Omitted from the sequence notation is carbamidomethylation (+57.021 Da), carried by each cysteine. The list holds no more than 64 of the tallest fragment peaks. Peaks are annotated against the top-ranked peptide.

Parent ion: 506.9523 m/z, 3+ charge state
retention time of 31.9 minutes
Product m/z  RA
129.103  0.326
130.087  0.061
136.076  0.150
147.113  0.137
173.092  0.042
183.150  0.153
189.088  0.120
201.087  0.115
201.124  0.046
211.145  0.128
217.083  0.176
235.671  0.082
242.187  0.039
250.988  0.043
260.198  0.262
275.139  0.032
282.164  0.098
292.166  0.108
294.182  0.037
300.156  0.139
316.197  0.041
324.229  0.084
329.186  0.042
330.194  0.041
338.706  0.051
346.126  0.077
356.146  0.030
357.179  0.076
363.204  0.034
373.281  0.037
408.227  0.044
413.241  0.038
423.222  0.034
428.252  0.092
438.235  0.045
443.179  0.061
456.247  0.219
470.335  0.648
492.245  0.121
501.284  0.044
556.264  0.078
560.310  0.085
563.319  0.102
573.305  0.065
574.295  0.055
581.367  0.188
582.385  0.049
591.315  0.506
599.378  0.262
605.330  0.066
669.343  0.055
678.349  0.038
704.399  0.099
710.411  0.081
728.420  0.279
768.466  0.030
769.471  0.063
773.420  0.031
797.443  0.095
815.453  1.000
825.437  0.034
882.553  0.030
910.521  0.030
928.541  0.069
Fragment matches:
- 147.113: y1 +K
- 260.198: y2 +L
- 373.281: y3 +I
- 470.335: y4 +P
- 235.671: y4^2+
- 599.378: y5 +E
- 728.420: y6 +E
- 815.453: y7 +S
- 408.227: y7^2+
- 928.541: y8 +L
- 292.166: b2 +YK
- 363.204: b3 +A
- 492.245: b4 +E
- 591.315: b5 +V
- 704.399: b6 +L
- 129.103: y1-H2O
- 130.087: y1-NH3
- 242.187: y2-H2O
- 581.367: y5-H2O
- 710.411: y6-H2O
- 797.443: y7-H2O
- 910.521: y8-H2O
- 275.139: b2-NH3
- 573.305: b5-H2O
- 773.420: b7-H2O
- 563.319: a5
- 173.092: internal-AE-CO
- 183.150: internal-PI-CO
- 189.088: internal-SE-CO
- 201.087: internal-AE
- 201.124: internal-LS
- 211.145: internal-PI
- 217.083: internal-SE
- 300.156: internal-AEV
- 324.229: internal-PIL
- 346.126: internal-SEE
- 356.146: internal-EEP
- 413.241: internal-AEVL
- 428.252: internal-KAEV
- 443.179: internal-SEEP
- 136.076: imm(Y)
Rank 1: YKAEVLSEEPILK - firm
Mods: none; Molecular formula: C70H115N15O22; Error: +0.6 ppm; Matched intensity: 82%; Organism: Homo sapiens

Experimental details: Organism: Homo sapiens. Fragmentation was done with HCD.